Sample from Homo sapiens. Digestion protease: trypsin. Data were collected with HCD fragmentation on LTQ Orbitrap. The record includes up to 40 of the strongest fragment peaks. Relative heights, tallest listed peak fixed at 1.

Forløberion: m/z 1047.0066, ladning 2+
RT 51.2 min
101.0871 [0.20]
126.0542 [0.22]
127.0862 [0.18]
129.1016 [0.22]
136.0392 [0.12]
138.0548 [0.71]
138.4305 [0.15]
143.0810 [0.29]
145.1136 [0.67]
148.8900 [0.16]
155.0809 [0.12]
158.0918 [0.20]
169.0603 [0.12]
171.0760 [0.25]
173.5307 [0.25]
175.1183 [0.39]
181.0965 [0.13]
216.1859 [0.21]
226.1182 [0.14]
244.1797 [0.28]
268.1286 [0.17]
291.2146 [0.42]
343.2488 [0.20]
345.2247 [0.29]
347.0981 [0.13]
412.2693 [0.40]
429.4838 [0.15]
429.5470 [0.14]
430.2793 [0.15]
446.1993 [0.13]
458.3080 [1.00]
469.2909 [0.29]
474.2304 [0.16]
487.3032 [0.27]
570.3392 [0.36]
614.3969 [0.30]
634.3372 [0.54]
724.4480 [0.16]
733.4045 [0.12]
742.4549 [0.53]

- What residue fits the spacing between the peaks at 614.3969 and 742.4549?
  For a gap of 128.0580, the match is glutamine (Q), with residue mass 128.0586.

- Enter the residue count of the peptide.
  18 residues in total.

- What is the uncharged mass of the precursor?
  2091.999 Da, found by subtracting 1.00728 from the m/z and multiplying the difference by 2.

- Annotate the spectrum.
  158.0918 y1-NH3+; 175.1183 y1+; 216.1859 a1+; 244.1797 b1+; 343.2488 b2+; 345.2247 y3+; 412.2693 b3-H2O+; 430.2793 b3+; 458.3080 y4+; 469.2909 b4-H2O+; 487.3032 b4+; 570.3392 b5-CH4SO+; 614.3969 y6+; 634.3372 b5+; 733.4045 b6+; 742.4549 y7+

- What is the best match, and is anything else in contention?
  [+144.1021]-VVSGM[+15.9949]VNC[+57.0215]NDDQGVLLGR [99%]

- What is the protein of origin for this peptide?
  Protein-glutamine gamma-glutamyltransferase 2 (TGM2, P21980), residues 223 to 240.

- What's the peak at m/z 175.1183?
  The ion y1+ accounts for m/z 175.1183: the last residue (R), charge 1+.

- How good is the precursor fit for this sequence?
  Using the theoretical m/z of 1047.0154, one obtains an error of -8.4 ppm.

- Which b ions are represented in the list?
  b1, b2, b3, b4, b5 and b6.